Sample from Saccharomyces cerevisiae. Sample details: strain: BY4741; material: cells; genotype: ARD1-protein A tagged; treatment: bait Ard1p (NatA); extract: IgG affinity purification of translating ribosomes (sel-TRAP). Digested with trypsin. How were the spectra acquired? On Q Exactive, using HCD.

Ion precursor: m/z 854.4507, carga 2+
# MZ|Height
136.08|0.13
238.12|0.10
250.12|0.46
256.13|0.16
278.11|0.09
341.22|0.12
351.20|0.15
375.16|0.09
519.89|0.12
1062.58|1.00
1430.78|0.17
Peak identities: 1062.58: y10+; 250.12: a2+; 1430.78: y14+; 256.13: internal PAS; 136.08: Imm-Y; 238.12: internal PAS-H2O; 375.16: b3+; 278.11: b2+
Top candidate: NYPASLPGIVVSTFDK, 60%; or something else, 40%